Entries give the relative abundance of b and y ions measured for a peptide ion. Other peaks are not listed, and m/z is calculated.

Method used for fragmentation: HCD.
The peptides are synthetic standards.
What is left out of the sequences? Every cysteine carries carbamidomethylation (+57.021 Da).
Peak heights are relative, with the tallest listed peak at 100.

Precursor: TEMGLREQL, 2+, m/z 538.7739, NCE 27
-----
132.102[18] y(1)
231.098[68] b(2)
362.138[4] b(3)
419.159[3] b(4)
423.729[14] y(7)++
473.227[4] b(8)++
545.304[13] y(4)
658.388[7] y(5)
688.345[3] b(6)
715.410[51] y(6)
817.387[3] b(7)
846.450[100] y(7)
945.446[12] b(8)
975.493[6] y(8)
-----

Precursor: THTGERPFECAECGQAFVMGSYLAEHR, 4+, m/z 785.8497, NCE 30
-----
175.119[8] y(1)
239.114[38] b(2)
312.178[11] y(2)
441.220[7] y(3)
512.258[30] y(4)
532.253[11] y(9)++
611.254[8] b(16)+++
625.342[31] y(5)
708.304[49] b(12)++
788.319[31] b(13)++
816.830[8] b(14)++
875.437[12] y(7)
880.859[70] b(15)++
916.378[100] b(16)++
932.458[85] y(8)
989.912[39] b(17)++
1039.446[12] b(18)++
1063.499[92] y(9)
1162.567[33] y(10)
1309.636[11] y(11)
-----

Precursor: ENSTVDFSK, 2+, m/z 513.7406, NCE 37
-----
147.113[36] y(1)
234.145[88] y(2)
244.093[11] b(2)
331.125[2] b(3)
348.682[1] y(6)++
381.213[82] y(3)
496.240[100] y(4)
595.309[74] y(5)
696.356[31] y(6)
783.388[32] y(7)
897.431[3] y(8)
-----

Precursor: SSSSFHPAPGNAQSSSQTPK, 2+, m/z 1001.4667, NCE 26
-----
244.166[30] y(2)
345.213[10] y(3)
633.263[70] b(6)
734.368[4] y(7)
753.868[21] y(15)++
801.353[26] b(8)
862.427[4] y(8)
870.919[7] y(17)++
879.888[5] b(18)++
914.435[6] y(18)++
1140.507[4] b(12)
1201.581[33] y(12)
1272.618[5] y(13)
1369.671[100] y(14)
1758.768[15] b(18)
-----

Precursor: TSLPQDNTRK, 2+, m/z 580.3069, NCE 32
-----
147.113[11] y(1)
189.087[14] b(2)
302.171[1] b(3)
381.199[3] y(6)++
429.725[100] y(7)++
486.267[19] y(8)++
518.305[7] y(4)
529.783[2] y(9)++
633.331[10] y(5)
761.390[9] y(6)
858.443[72] y(7)
971.527[5] y(8)
-----

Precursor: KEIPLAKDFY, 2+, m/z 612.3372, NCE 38
-----
182.081[28] y(1)
258.145[58] b(2)
329.150[23] y(2)
371.229[100] b(3)
427.226[18] y(7)++
444.177[3] y(3)
448.266[8] b(8)++
468.282[9] b(4)
521.800[1] b(9)++
572.271[77] y(4)
581.366[9] b(5)
643.309[53] y(5)
652.403[14] b(6)
756.393[16] y(6)
780.498[4] b(7)
853.445[82] y(7)
895.525[7] b(8)
966.529[9] y(8)
-----

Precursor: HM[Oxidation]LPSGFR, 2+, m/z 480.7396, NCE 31
-----
175.119[12] y(1)
282.150[2] y(5)++
285.102[42] b(2)
322.187[1] y(2)
338.692[1] y(6)++
379.209[2] y(3)
398.186[10] b(3)
412.210[1] y(7)++
466.241[4] y(4)
563.294[100] y(5)
582.270[1] b(5)
639.292[3] b(6)
676.378[100] y(6)
786.360[1] b(7)
823.413[32] y(7)
-----

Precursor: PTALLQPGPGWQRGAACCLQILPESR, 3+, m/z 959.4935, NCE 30
-----
175.119[2] y(1)
199.108[6] b(2)
262.151[9] y(2)
270.145[24] b(3)
383.229[31] b(4)
488.246[7] y(4)
496.313[15] b(5)
601.330[4] y(5)
624.372[15] b(6)
714.414[3] y(6)
721.424[1] b(7)
778.446[1] b(8)
815.911[1] y(14)++
842.473[2] y(7)
879.941[1] y(15)++
955.557[1] y(8)
961.462[1] b(18)++
972.980[1] y(16)++
1001.491[1] y(17)++
1018.004[1] b(19)++
1050.017[5] y(18)++
1078.528[7] y(19)++
1082.033[1] b(20)++
1115.588[1] y(9)
1127.054[100] y(20)++
1138.575[1] b(21)++
1191.084[18] y(21)++
1247.626[15] y(22)++
1275.618[1] y(10)
1304.168[4] y(23)++
1339.686[5] y(24)++
1346.656[1] y(11)
1390.210[2] y(25)++
1474.714[1] y(13)
-----

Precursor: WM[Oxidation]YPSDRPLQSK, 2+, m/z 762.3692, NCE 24
-----
147.113[5] y(1)
234.145[17] y(2)
334.122[72] b(2)
362.203[3] y(3)
497.185[47] b(3)
514.280[4] y(9)++
572.340[8] y(5)
595.812[32] y(10)++
645.800[11] b(10)++
669.330[17] y(11)++
689.316[11] b(11)++
728.441[41] y(6)
796.297[21] b(6)
952.398[4] b(7)
1027.553[100] y(9)
1162.535[5] b(9)
1190.616[76] y(10)
1290.594[14] b(10)
1377.626[3] b(11)
-----

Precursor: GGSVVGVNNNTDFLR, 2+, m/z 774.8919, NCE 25
-----
115.050[1] b(2)
175.119[19] y(1)
202.082[16] b(3)
288.203[12] y(2)
301.151[94] b(4)
400.219[52] b(5)
435.271[16] y(3)
457.241[17] b(6)
497.241[4] y(8)++
546.775[2] y(9)++
550.298[8] y(4)
556.309[16] b(7)
575.286[4] y(10)++
624.820[42] y(11)++
651.346[8] y(5)
670.352[2] b(8)
674.354[7] y(12)++
717.870[2] y(13)++
746.381[1] y(14)++
765.389[9] y(6)
784.395[1] b(9)
879.432[13] y(7)
898.438[1] b(10)
993.475[58] y(8)
999.485[1] b(11)
1092.543[16] y(9)
1114.512[1] b(12)
1149.565[100] y(10)
1248.633[33] y(11)
1261.581[1] b(13)
1347.702[1] y(12)
1374.665[1] b(14)
-----

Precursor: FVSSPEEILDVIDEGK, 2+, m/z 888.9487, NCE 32
-----
147.113[4] y(1)
204.134[25] y(2)
247.144[100] b(2)
333.177[23] y(3)
334.176[24] b(3)
421.208[5] b(4)
448.204[43] y(4)
518.261[1] b(5)
561.288[40] y(5)
630.322[1] y(11)++
647.304[1] b(6)
660.356[34] y(6)
678.848[60] y(12)++
722.364[6] y(13)++
775.383[45] y(7)
888.467[58] y(8)
1001.551[28] y(9)
1117.541[1] b(10)
1130.594[27] y(10)
1259.637[14] y(11)
1356.689[66] y(12)
1443.721[11] y(13)
1444.721[5] b(13)
1530.753[34] y(14)
1629.822[1] y(15)
1630.785[1] b(15)
-----